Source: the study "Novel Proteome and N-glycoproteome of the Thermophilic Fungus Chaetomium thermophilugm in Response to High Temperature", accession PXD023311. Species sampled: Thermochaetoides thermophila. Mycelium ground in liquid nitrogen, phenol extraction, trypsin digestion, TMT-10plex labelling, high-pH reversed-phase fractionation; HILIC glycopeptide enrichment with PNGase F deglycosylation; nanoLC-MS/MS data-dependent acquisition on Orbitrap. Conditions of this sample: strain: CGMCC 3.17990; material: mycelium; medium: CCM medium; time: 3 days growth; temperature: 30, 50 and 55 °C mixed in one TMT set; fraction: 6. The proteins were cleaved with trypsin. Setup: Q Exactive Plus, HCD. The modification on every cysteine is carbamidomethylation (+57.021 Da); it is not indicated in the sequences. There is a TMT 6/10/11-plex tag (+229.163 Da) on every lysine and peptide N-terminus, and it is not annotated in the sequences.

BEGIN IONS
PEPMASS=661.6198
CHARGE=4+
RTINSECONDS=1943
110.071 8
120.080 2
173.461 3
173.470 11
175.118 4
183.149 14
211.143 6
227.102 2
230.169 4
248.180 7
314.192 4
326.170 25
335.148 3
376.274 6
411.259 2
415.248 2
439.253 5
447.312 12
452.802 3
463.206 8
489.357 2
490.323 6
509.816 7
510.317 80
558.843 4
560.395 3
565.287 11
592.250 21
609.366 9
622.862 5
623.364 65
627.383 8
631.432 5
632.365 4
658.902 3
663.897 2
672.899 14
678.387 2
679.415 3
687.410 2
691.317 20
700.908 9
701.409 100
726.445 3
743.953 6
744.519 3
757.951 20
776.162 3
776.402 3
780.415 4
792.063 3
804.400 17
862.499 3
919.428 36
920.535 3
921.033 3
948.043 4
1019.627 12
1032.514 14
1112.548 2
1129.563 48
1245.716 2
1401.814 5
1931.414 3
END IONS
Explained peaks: 175.118 y1 | 335.148 y2 | 463.206 y3 | 592.250 y4 | 691.317 y5 | 804.400 y6 | 919.428 y7 | 1032.514 y8 | 1129.563 y9 | 565.287 y9^2 | 452.802 b4^2 | 1019.627 b5 | 510.317 b5^2 | 558.843 b6^2 | 1245.716 b7 | 623.364 b7^2 | 672.899 b8^2 | 1401.814 b9 | 701.409 b9^2 | 757.951 b10^2 | 920.535 b13^2 | 1112.548 y9-17 | 663.897 b8-18^2 | 183.149 int. IP-28 | 211.143 int. IP | 227.102 int. PE | 326.170 int. PEV | 439.253 int. IPLD | 120.080 imm(F) | 230.169 cleaved tag | 921.033 b13^2 13C
Proposed peptides:
- KGLFDPEVGIPLDLVEQCR: 0.99
Chemical formula: C113[13C]8H197N27[15N]2O34S; Precursor mass error: -0.2 ppm; Matched intensity: 78%; Backbone bonds with an ion: 15 of 18; From protein: AB hydrolase-1 domain-containing protein (CTHT_0024670, G0S5L4); Location: 285-303; Taxon: Chaetomium thermophilum; Precursor neutral mass: 2642.450 Da